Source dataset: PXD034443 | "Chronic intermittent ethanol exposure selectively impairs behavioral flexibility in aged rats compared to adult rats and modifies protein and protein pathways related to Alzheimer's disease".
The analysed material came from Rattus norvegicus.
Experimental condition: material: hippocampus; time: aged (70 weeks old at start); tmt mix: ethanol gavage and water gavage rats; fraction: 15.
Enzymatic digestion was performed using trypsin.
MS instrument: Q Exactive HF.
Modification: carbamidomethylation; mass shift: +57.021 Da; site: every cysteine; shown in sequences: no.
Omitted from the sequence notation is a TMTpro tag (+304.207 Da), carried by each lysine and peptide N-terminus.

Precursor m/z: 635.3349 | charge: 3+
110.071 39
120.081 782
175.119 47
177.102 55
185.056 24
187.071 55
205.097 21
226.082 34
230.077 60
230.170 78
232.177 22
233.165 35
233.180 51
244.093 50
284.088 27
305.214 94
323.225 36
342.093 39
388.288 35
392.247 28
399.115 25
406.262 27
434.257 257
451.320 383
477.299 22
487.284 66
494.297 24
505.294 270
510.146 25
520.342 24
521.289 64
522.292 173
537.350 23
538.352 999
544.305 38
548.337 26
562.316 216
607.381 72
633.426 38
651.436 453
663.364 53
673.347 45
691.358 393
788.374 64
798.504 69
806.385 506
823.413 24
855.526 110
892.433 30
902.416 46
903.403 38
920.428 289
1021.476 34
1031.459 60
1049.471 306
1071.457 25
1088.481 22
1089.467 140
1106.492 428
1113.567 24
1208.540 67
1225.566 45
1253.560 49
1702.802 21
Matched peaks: 451.320 y1 +K; 538.352 y2 +S; 651.436 y3 +L; 798.504 y4 +F; 855.526 y5 +G; 434.257 b1 +E; 505.294 b2 +A; 562.316 b3 +G; 691.358 b4 +E; 806.385 b5 +D; 920.428 b6 +N; 1049.471 b7 +E; 1106.492 b8 +G; 1253.560 b9 +F; 520.342 y2-18; 633.426 y3-18; 487.284 b2-18; 544.305 b3-18; 673.347 b4-18; 788.374 b5-18; 902.416 b6-18; 903.403 b6-17; 1031.459 b7-18; 1088.481 b8-18; 1089.467 b8-17; 406.262 a1; 477.299 a2; 663.364 a4; 892.433 a6; 1021.476 a7; 1225.566 a9; 177.102 internal GF-28; 187.071 internal GE; 205.097 internal GF; 226.082 internal NE-18; 230.077 internal DN; 244.093 internal NE; 120.081 imm F; 305.214 tag ion
Putative peptide: EAGEDNEGFLSK
Match probability: 99%
PTMs: only the fixed ones
Monoisotopic mass: 1902.9820 Da
Precursor error: +0.4 ppm
Explained intensity: 86%
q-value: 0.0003
Neutral mass: 1902.983 Da
Order not fixed by the main ion series: none